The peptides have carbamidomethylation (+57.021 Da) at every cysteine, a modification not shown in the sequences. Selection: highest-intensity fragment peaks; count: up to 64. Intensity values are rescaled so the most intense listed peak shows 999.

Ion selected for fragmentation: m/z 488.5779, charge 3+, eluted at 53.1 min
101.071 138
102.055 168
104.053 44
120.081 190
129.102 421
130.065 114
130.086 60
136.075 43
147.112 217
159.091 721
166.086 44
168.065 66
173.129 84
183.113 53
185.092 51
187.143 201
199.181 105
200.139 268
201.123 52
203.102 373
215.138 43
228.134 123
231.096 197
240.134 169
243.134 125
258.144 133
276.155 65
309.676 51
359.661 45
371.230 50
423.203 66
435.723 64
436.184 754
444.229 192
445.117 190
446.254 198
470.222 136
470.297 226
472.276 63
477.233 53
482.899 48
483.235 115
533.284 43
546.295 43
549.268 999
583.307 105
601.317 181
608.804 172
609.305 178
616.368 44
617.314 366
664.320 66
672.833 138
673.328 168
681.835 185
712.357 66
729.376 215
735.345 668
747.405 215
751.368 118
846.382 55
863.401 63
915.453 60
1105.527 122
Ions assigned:
101.071: Imm-Q
102.055: Imm-E
129.102: y1-H2O
130.086: y1-NH3
147.112: y1
159.091: Imm-W
203.102: a2
215.138: int(LE-CO)
231.096: b2
243.134: int(LE)
258.144: y2-H2O
276.155: y2
359.661: y5-NH3++
371.230: int(EKL)
423.203: y6-H2O++
436.184: y3
472.276: b4
482.899: parent-NH3+++
549.268: y4
583.307: b5-H2O
601.317: b5
608.804: y9-NH3++
609.305: y9-NH3++ isotope
617.314: y9++
672.833: y10-H2O++
673.328: y10-NH3++
681.835: y10++
729.376: b6
735.345: y5
846.382: y6-NH3
863.401: y6
915.453: b7
1105.527: y8
Shortlist:
* TEKLEQWLCEK - confident
Error: -0.5 ppm; Bond coverage: 10 of 10; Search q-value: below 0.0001; From protein: Alpha-lactalbumin (LALBA, P00709); Residues: 131-141; Species: Homo sapiens; Residues the ladder does not order: none

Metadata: Taxonomy: Homo sapiens. The digest was prepared with trypsin. Recorded with HCD fragmentation (instrument: Q Exactive).